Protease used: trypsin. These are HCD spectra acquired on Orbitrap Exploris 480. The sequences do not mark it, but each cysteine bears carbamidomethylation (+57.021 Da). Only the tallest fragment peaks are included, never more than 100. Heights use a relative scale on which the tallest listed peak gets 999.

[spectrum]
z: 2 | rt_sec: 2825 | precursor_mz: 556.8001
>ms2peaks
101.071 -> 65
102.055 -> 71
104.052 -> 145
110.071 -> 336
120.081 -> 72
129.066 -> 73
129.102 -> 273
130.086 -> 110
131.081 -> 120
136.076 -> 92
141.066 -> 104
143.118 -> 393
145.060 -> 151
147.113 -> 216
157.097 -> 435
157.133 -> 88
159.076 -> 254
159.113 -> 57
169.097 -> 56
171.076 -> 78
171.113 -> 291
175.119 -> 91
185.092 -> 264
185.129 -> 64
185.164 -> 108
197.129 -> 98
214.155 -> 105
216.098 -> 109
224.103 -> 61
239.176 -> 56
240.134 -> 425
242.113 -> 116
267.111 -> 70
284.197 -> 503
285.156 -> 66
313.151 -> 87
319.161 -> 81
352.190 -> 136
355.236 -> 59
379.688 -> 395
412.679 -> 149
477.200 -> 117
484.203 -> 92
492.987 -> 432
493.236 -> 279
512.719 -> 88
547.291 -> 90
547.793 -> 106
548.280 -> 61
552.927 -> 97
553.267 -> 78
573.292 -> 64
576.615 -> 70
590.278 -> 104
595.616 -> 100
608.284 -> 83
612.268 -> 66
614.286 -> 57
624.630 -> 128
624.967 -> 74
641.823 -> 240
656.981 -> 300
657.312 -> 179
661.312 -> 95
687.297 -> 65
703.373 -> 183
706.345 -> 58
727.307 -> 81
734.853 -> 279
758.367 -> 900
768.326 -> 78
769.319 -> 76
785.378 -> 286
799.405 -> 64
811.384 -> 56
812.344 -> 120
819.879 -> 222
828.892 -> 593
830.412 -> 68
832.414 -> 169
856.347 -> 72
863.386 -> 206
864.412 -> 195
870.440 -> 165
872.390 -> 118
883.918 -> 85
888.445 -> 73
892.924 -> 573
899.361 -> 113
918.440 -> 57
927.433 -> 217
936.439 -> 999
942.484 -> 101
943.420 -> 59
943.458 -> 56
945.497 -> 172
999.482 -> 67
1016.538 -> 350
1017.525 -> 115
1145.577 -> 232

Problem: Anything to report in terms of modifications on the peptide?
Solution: None to report.

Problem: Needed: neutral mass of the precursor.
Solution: A neutral mass of 1111.586 Da follows from (m/z − 1.00728) × 2.

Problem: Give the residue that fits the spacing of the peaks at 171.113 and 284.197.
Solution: Gap: 113.084 | Match: leucine or isoleucine (L/I) | Residue mass: 113.084

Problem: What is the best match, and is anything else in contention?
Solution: GILAPAADEQK (99%)

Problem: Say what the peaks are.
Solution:
immonium Q: 101.071
immonium E: 102.055
y1-H2O: 129.102
y1-NH3: 130.086
a2: 143.118
y1: 147.113
b2: 171.113
internal-APA: 240.134
b3: 284.197
b4: 355.236
y7^2: 379.688
internal-PAADE: 484.203
precursor-H2O^2: 547.793
y5: 590.278
y6: 661.312
y7: 758.367
y9: 942.484
Looks chimeric with: ASVPSGASTGEHEALELRDGDK/4 at m/z 557.27, with b2 159.076, y3 319.161, y6 703.373, y7 832.414, y8 945.497, y9 1016.538, y10 1145.577